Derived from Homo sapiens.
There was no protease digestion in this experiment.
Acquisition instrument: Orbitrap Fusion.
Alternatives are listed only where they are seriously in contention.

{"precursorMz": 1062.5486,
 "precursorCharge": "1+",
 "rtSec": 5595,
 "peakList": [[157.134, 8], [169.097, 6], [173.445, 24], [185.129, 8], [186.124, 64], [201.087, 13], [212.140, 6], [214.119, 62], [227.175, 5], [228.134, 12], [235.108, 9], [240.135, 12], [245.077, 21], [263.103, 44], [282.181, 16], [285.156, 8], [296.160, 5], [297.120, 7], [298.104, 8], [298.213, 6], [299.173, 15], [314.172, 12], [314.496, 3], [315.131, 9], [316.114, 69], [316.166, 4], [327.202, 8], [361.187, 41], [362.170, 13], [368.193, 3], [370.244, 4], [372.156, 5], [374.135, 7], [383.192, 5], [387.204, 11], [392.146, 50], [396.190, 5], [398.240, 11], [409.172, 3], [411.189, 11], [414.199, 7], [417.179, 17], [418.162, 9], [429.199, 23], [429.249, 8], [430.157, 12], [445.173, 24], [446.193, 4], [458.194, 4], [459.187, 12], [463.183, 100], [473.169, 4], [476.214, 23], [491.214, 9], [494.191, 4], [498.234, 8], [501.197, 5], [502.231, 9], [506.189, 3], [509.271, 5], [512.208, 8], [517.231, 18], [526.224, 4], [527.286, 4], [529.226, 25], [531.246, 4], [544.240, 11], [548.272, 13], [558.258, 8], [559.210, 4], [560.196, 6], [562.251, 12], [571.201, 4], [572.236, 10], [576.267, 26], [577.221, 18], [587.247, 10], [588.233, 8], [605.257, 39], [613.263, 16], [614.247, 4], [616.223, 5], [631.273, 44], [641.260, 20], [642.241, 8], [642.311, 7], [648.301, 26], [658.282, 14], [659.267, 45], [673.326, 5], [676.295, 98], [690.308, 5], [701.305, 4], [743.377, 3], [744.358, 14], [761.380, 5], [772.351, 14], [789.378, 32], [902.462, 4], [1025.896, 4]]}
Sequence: NVFDEAILAA (very high, 99%)
Precursor mass error: +1.9 ppm
Bond coverage: 7 of 9
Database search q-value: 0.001
Protein: Cell division control protein 42 homolog (CDC42, P60953)
Residues: 167-176
Protein's organism: Homo sapiens
Measured neutral mass: 1061.541 Da
Order not fixed by the main ion series: N1-V2
Marked peaks: 214.119 is b(2) | 361.187 is b(3) | 476.214 is b(4) | 605.257 is b(5) | 676.295 is b(6) | 789.378 is b(7) | 902.462 is b(8) | 587.247 is b(5)-H2O | 588.233 is b(5)-NH3 | 658.282 is b(6)-H2O | 659.267 is b(6)-NH3 | 772.351 is b(7)-NH3 | 186.124 is a(2) | 648.301 is a(6) | 761.380 is a(7) | 296.160 is internal EAI-H2O | 298.104 is internal DEA-H2O | 298.213 is internal AIL | 314.172 is internal EAI | 316.114 is internal DEA | 362.170 is internal VFD | 374.135 is internal FDE-H2O | 392.146 is internal FDE | 429.199 is internal DEAI | 463.183 is internal FDEA | 491.214 is internal VFDE